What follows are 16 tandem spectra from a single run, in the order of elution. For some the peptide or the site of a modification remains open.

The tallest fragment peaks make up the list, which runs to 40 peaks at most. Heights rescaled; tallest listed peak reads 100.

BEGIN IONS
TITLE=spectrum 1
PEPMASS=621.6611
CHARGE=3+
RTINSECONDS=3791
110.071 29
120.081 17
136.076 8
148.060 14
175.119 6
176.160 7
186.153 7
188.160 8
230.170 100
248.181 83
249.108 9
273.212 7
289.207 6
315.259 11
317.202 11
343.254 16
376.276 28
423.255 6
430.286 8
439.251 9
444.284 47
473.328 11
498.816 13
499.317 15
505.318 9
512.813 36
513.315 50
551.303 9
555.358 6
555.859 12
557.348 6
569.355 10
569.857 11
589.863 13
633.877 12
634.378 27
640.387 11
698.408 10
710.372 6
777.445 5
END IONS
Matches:
* (tmt)-SFSFTADSEREK(tmt) via the M+1 peak | 0.75
What each peak is: [(120.081, "imm(F)"), (230.170, "intact tag"), (289.207, "a_1"), (317.202, "b_1"), (376.276, "y_1"), (439.251, "y_5++"), (505.318, "y_2"), (551.303, "b_3")]

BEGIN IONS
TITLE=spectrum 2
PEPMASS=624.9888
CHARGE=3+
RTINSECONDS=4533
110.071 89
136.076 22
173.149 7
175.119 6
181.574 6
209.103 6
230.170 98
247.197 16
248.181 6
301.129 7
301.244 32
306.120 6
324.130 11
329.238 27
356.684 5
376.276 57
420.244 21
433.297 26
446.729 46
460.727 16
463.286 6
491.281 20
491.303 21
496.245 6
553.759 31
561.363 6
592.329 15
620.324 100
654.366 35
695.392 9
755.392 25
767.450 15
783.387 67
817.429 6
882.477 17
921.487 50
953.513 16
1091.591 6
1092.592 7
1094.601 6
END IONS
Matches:
* (tmt)-W(kyn)AEYHADIYDK(tmt) | 0.90
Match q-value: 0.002
What each peak is: [(110.071, "imm(H)"), (136.076, "imm(Y)"), (209.103, "internal-HA"), (230.170, "intact tag"), (301.129, "internal-YH"), (324.130, "internal-HAD"), (376.276, "y_1"), (420.244, "b_1"), (460.727, "b_5++"), (463.286, "a_2"), (491.281, "b_2"), (491.303, "y_2"), (496.245, "b_6++"), (553.759, "b_7++"), (592.329, "a_3"), (620.324, "b_3"), (654.366, "y_3"), (755.392, "a_4"), (767.450, "y_4"), (783.387, "b_4"), (882.477, "y_5"), (953.513, "y_6")]

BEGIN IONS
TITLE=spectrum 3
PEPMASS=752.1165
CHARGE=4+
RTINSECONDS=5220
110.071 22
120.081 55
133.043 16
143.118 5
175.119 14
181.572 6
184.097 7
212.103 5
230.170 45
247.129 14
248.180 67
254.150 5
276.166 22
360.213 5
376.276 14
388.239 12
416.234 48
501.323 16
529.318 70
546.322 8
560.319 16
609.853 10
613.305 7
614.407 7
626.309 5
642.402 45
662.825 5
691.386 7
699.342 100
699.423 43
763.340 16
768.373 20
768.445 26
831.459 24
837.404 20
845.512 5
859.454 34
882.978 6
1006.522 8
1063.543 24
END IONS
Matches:
* (tmt)-GELLGC(cam)FGLTEPNHGSDPGGM(ox)ETRAR via the M+2 peak | 0.50
* (tmt)-GELLGC(cam)FGLTEPNHGSDP(ox)GGMETRAR via the M+2 peak | 0.35
What each peak is under the best match: [(110.071, "imm(H)"), (120.081, "imm(F)"), (133.043, "imm(C(cam))"), (175.119, "y_1"), (212.103, "internal-PN"), (230.170, "intact tag"), (388.239, "a_2"), (416.234, "b_2"), (501.323, "a_3"), (529.318, "b_3"), (614.407, "a_4"), (642.402, "b_4"), (699.423, "b_5"), (831.459, "a_6"), (859.454, "b_6"), (1006.522, "b_7"), (1063.543, "b_8")]

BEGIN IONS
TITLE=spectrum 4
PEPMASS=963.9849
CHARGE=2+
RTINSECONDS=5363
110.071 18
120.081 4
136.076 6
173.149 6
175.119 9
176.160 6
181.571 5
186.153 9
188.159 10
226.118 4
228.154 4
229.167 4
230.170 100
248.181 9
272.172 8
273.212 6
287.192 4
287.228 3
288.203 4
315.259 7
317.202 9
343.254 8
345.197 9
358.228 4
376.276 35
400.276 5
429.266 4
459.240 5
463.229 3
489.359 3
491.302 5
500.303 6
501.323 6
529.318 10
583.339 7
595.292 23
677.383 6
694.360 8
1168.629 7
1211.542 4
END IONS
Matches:
* (tmt)-LGEMW(kyn)NNTAADDK(tmt) | 0.35
What each peak is: [(230.170, "intact tag"), (315.259, "a_1"), (343.254, "b_1"), (376.276, "y_1"), (400.276, "b_2"), (491.302, "y_2"), (501.323, "a_3"), (529.318, "b_3")]

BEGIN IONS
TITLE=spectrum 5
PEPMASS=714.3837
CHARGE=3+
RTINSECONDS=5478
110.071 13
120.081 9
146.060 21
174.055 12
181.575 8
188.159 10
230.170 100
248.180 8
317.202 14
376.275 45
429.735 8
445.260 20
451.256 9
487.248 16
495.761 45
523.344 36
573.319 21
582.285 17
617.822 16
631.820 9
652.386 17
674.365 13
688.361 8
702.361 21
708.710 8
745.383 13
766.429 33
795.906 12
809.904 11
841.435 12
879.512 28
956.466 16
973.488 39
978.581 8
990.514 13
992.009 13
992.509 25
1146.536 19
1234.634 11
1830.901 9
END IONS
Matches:
* (tmt)-SQQERDW(kyn)VLNEFK(tmt) | 0.90
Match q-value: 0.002
What each peak is: [(120.081, "imm(F)"), (230.170, "intact tag"), (317.202, "b_1"), (376.275, "y_1"), (429.735, "b_5++"), (445.260, "b_2"), (487.248, "b_6++"), (523.344, "y_2"), (573.319, "b_3"), (582.285, "b_7++"), (631.820, "b_8++"), (652.386, "y_3"), (674.365, "a_4"), (688.361, "b_9++"), (702.361, "b_4"), (708.710, "precursor-NH3+++"), (745.383, "b_10++"), (766.429, "y_4"), (809.904, "b_11++"), (841.435, "b_5-NH3"), (879.512, "y_5"), (956.466, "b_6-NH3"), (973.488, "b_6"), (978.581, "y_6"), (1146.536, "b_7-NH3")]

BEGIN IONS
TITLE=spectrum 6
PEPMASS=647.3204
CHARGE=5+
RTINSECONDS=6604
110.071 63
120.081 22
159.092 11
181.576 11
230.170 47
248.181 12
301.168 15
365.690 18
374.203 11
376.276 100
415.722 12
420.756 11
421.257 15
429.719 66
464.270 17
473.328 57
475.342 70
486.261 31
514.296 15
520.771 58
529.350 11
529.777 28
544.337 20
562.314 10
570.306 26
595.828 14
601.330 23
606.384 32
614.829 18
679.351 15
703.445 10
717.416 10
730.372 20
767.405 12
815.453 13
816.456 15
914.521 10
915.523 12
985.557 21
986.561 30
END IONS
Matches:
* (tmt)-AYHEQLSVAEITSSC(cam)FEP(ox)NSQMVK(tmt) via the M+3 peak | 0.40
* (tmt)-AYHEQLSVAEITSSC(cam)FEPN(deam)SQM(ox)VK(tmt) via the M+2 peak | 0.35
* (tmt)-AYHEQLSVAEITSSC(cam)FEPNSQ(deam)M(ox)VK(tmt) via the M+2 peak | 0.15
What each peak is under the best match: [(110.071, "imm(H)"), (120.081, "imm(F)"), (230.170, "intact tag"), (301.168, "b_3++"), (365.690, "b_4++"), (376.276, "y_1"), (429.719, "b_5++"), (464.270, "b_2"), (475.342, "y_2"), (486.261, "b_6++"), (520.771, "b_7-H2O++"), (529.777, "b_7++"), (570.306, "b_8-H2O++"), (601.330, "b_3"), (606.384, "y_3"), (614.829, "b_9++"), (679.351, "b_10++"), (717.416, "y_4-NH3"), (730.372, "b_4")]

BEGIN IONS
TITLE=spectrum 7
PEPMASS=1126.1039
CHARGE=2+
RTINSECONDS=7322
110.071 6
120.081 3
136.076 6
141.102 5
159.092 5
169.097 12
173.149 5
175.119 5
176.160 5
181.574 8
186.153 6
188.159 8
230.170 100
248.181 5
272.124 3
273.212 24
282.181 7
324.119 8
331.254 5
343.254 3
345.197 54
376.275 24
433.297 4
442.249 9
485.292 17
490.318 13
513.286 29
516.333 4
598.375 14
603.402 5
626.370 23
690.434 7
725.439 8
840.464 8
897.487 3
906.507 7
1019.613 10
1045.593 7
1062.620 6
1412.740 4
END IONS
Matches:
* (tmt)-DPAIVN(deam)GVYWSESLNK(tmt) | 0.99
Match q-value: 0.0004
What each peak is: [(136.076, "imm(Y)"), (141.102, "internal-PA-CO"), (159.092, "imm(W)"), (169.097, "internal-PA"), (230.170, "intact tag"), (272.124, "internal-VN(deam)G"), (282.181, "internal-PAI"), (345.197, "b_1"), (376.275, "y_1"), (442.249, "b_2"), (485.292, "a_3"), (490.318, "y_2"), (513.286, "b_3"), (598.375, "a_4"), (603.402, "y_3"), (626.370, "b_4"), (690.434, "y_4"), (725.439, "b_5"), (840.464, "b_6"), (897.487, "b_7"), (906.507, "y_6")]

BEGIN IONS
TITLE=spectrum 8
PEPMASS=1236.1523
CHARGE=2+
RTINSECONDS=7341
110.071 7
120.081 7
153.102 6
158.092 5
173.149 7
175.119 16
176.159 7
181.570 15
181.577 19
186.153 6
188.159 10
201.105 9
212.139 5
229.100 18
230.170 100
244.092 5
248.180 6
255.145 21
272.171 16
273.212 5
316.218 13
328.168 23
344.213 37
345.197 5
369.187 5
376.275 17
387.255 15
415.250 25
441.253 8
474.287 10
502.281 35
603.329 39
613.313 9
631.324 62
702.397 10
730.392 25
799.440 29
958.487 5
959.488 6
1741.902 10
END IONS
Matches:
* (tmt)-NASEVPMVLVGTQDAISAANPR via the M+2 peak | 0.90
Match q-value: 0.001
What each peak is: [(158.092, "y_1-NH3"), (175.119, "y_1"), (201.105, "internal-PM-CO"), (229.100, "internal-PM"), (230.170, "intact tag"), (244.092, "internal-QD"), (255.145, "y_2-NH3"), (272.171, "y_2"), (316.218, "a_1"), (328.168, "internal-VPM"), (344.213, "b_1"), (369.187, "y_3-NH3"), (387.255, "a_2"), (415.250, "b_2"), (441.253, "internal-PMVL"), (474.287, "a_3"), (502.281, "b_3"), (603.329, "a_4"), (613.313, "b_4-H2O"), (631.324, "b_4"), (702.397, "a_5"), (730.392, "b_5"), (799.440, "y_8"), (958.487, "b_7"), (959.488, "b_7 M+1"), (1741.902, "b_15")]

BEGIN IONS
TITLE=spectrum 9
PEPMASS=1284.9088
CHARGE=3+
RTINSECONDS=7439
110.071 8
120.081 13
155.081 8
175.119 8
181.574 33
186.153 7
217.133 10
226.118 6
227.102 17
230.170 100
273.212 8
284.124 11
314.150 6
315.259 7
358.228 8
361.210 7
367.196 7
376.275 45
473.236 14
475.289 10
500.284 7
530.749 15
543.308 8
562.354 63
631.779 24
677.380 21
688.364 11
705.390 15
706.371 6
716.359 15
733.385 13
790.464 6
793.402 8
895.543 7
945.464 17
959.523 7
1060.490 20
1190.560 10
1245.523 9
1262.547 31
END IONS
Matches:
* (tmt)-MRSEPDDSDPFSFDGPEIM(ox)GC(cam)TGC(cam)QIDWK(tmt) via the M+1 peak | 0.85
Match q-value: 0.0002
What each peak is: [(120.081, "imm(F)"), (155.081, "internal-GP"), (227.102, "internal-EP"), (230.170, "intact tag"), (284.124, "internal-GPE"), (361.210, "b_1"), (367.196, "b_4++"), (376.275, "y_1"), (473.236, "b_6++"), (500.284, "b_2-NH3"), (530.749, "b_7++"), (562.354, "y_2"), (631.779, "b_9++"), (677.380, "y_3"), (705.390, "a_4"), (716.359, "b_4-NH3"), (733.385, "b_4"), (790.464, "y_4"), (945.464, "b_6"), (1060.490, "b_7"), (1245.523, "b_9-NH3"), (1262.547, "b_9")]

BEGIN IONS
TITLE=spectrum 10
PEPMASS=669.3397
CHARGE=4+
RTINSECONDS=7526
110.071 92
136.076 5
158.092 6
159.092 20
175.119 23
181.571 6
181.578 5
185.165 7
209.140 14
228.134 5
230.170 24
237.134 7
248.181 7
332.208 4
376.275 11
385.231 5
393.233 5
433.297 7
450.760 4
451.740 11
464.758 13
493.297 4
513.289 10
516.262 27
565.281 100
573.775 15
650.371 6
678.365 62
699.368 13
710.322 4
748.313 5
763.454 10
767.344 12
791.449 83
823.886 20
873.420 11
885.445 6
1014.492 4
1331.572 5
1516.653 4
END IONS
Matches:
* (tmt)-YGDILHVINASDDEWWQARR via the M+1 peak | 0.99
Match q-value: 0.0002
What each peak is: [(110.071, "imm(H)"), (136.076, "imm(Y)"), (158.092, "y_1-NH3"), (159.092, "imm(W)"), (175.119, "y_1"), (209.140, "internal-HV-CO"), (228.134, "internal-IN"), (230.170, "intact tag"), (237.134, "internal-HV"), (385.231, "y_3-NH3"), (393.233, "b_1"), (451.740, "y_6++"), (464.758, "b_6++"), (513.289, "y_4-NH3"), (516.262, "y_7++"), (565.281, "b_3"), (573.775, "y_8++"), (650.371, "a_4"), (678.365, "b_4"), (699.368, "y_5-NH3"), (710.322, "y_11++"), (763.454, "a_5"), (767.344, "y_12++"), (791.449, "b_5"), (823.886, "y_13++"), (873.420, "y_14++"), (885.445, "y_6-NH3"), (1014.492, "y_7-NH3"), (1331.572, "y_10-NH3"), (1516.653, "y_12-NH3")]

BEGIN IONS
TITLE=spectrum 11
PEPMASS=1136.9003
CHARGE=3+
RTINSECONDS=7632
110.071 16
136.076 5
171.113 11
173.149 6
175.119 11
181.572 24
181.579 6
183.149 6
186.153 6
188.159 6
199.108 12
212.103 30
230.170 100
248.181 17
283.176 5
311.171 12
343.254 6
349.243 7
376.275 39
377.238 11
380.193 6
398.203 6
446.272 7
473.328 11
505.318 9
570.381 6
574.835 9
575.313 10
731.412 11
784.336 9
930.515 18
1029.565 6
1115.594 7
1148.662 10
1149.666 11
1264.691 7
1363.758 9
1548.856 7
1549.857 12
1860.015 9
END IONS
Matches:
* (tmt)-C(cam)TSGGYYRYDDMLVVPIIENTPEEK(tmt) via the M+1 peak | 0.60
What each peak is: [(136.076, "imm(Y)"), (230.170, "intact tag"), (376.275, "y_1"), (505.318, "y_2"), (731.412, "y_4"), (784.336, "b_11++")]

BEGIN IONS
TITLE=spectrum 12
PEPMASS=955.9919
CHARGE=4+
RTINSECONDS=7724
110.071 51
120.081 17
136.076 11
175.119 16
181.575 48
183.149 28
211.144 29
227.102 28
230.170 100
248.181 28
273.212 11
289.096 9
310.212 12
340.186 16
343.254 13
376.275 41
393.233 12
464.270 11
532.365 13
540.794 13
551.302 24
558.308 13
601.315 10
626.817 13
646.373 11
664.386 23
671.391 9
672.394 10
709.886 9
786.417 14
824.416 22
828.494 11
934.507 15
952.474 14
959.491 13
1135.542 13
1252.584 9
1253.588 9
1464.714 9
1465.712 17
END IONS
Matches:
* (tmt)-VEQAEFSDLNLVAHANGGFSVDM(ox)EVLRN(deam)GVK(tmt) | 0.55
What each peak is: [(110.071, "imm(H)"), (120.081, "imm(F)"), (230.170, "intact tag"), (376.275, "y_1"), (532.365, "y_3"), (646.373, "y_9++"), (786.417, "b_5"), (1135.542, "b_8")]

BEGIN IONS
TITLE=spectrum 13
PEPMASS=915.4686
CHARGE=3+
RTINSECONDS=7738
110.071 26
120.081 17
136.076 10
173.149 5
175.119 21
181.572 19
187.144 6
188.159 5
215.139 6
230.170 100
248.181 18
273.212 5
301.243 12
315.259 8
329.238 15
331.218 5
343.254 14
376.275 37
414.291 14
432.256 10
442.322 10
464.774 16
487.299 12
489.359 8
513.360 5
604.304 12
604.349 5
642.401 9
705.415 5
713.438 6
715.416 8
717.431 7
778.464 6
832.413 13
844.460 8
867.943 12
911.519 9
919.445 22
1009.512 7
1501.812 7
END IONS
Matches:
* (tmt)-SLNRLDFITNESDLMYDNVVR via the M+1 peak | 0.60
What each peak is: [(120.081, "imm(F)"), (136.076, "imm(Y)"), (175.119, "y_1"), (230.170, "intact tag"), (464.774, "b_6++"), (487.299, "y_4"), (867.943, "b_13++"), (911.519, "b_6-NH3"), (1009.512, "y_8")]

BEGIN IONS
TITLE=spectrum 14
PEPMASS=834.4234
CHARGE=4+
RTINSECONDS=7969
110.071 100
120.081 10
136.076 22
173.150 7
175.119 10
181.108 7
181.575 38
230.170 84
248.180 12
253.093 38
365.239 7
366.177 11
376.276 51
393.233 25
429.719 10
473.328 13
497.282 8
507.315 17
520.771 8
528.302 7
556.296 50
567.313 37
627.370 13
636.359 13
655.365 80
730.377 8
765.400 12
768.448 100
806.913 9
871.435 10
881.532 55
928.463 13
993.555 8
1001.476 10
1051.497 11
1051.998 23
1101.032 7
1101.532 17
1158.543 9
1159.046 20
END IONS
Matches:
* (tmt)-YYVLLHDVTSGDEQRAESIYEEMK(tmt) via the M+1 peak | 0.99
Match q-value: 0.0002
What each peak is: [(110.071, "imm(H)"), (136.076, "imm(Y)"), (230.170, "intact tag"), (253.093, "internal-HD"), (365.239, "a_1"), (366.177, "internal-LHD"), (376.276, "y_1"), (393.233, "b_1"), (507.315, "y_2"), (528.302, "a_2"), (556.296, "b_2"), (567.313, "b_7++"), (627.370, "a_3"), (636.359, "y_3"), (655.365, "b_3"), (765.400, "y_4"), (768.448, "b_4"), (806.913, "y_11++"), (871.435, "y_12++"), (881.532, "b_5"), (928.463, "y_5"), (1051.497, "y_16++"), (1051.998, "y_16++ M+1"), (1101.032, "y_17++"), (1101.532, "y_17++ M+1"), (1158.543, "y_18++"), (1159.046, "y_18++ M+1")]

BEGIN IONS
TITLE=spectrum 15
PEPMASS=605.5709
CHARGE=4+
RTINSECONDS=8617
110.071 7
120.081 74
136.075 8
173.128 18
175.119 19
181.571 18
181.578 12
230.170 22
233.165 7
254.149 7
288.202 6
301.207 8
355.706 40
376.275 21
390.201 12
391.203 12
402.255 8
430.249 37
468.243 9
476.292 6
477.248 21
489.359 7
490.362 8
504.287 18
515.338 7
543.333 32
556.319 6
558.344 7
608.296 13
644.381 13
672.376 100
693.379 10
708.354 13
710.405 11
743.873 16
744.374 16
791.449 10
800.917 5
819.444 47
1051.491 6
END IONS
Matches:
* (tmt)-AELEFLASIFDQDHERLR via the M+1 peak | 0.99
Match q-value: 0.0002
What each peak is: [(110.071, "imm(H)"), (120.081, "imm(F)"), (175.119, "y_1"), (230.170, "intact tag"), (288.202, "y_2"), (301.207, "b_1"), (355.706, "y_5++"), (390.201, "internal-LEF"), (402.255, "a_2"), (430.249, "b_2"), (468.243, "y_7-H2O++"), (477.248, "y_7++"), (515.338, "a_3"), (543.333, "b_3"), (556.319, "y_4-NH3"), (608.296, "y_9++"), (644.381, "a_4"), (672.376, "b_4"), (693.379, "y_5-NH3"), (708.354, "y_11++"), (710.405, "y_5"), (743.873, "y_12++"), (744.374, "y_12++ M+1"), (791.449, "a_5"), (819.444, "b_5"), (1051.491, "y_8-NH3")]

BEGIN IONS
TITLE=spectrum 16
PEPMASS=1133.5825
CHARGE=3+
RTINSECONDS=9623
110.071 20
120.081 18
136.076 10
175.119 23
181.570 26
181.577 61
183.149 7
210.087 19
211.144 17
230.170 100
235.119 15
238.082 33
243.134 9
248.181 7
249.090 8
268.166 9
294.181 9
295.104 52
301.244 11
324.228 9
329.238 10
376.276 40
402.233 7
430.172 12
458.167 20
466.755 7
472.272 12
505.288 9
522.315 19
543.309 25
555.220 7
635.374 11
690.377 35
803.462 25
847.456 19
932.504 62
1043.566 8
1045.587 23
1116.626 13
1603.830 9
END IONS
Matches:
* (tmt)-NQAFLELATEEAAITM(ox)VNYYSAVTPHLR via the M+1 peak | 0.90
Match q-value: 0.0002
What each peak is: [(110.071, "imm(H)"), (120.081, "imm(F)"), (136.076, "imm(Y)"), (175.119, "y_1"), (230.170, "intact tag"), (472.272, "b_2"), (505.288, "y_4-NH3"), (522.315, "y_4"), (543.309, "b_3"), (690.377, "b_4"), (803.462, "b_5"), (932.504, "b_6"), (1043.566, "y_9"), (1045.587, "b_7"), (1116.626, "b_8"), (1603.830, "y_14-CH4SO")]

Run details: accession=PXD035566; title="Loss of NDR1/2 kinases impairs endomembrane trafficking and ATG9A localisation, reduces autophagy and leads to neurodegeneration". The material is from Mus musculus. Protein digestion was performed with trypsin. The mass spectrometer used was Orbitrap Eclipse, with HCD as the fragmentation method.